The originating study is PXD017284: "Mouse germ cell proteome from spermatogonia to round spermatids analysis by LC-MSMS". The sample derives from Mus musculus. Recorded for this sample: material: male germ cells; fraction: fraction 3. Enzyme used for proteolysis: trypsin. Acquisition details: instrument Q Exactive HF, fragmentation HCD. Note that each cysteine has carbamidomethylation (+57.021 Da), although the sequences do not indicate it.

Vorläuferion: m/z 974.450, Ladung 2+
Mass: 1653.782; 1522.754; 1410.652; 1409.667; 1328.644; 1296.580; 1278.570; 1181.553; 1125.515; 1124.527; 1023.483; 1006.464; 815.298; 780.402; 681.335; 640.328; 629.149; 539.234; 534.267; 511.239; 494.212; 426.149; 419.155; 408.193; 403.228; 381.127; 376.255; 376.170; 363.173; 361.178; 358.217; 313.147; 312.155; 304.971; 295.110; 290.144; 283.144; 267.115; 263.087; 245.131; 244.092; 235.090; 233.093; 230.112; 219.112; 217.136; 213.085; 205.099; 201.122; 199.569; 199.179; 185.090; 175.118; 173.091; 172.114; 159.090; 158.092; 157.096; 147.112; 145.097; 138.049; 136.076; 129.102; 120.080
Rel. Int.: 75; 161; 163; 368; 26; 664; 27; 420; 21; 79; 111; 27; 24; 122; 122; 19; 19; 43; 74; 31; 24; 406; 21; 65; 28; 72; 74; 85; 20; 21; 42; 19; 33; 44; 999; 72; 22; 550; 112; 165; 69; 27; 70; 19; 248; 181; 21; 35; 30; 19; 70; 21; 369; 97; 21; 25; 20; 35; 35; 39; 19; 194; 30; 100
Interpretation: YMMLIDGTNEVFMIDR (firm, 99%)
Formula: C85H134N20O26S3
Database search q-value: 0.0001
Protein match: mRNA-capping enzyme (Rngtt, O55236)
Taxon: Mus musculus
Measured neutral mass: 1946.885 Da
Residues whose order the peaks leave open: Y1-M2, N9-E10
Peak labels: y_1 (175.118), y_2 (290.144), y_3 (403.228), y_4 (534.267), y_5 (681.335), y_6 (780.402), y_8 (1023.483), y_9 (1124.527), y_10 (1181.553), y_11 (1296.580), y_12 (1409.667), y_13 (1522.754), y_14 (1653.782), b_2 (295.110), b_3 (426.149), b_4 (539.234), y_1-17 (158.092), y_8-17 (1006.464), y_11-18 (1278.570), a_2 (267.115), a_4 (511.239), int ML-28 (217.136), int MM-28 (235.090), int NE (244.092), int ML (245.131), int MM (263.087), int MLI (358.217), int MML (376.170), Imm-F (120.080), Imm-Y (136.076)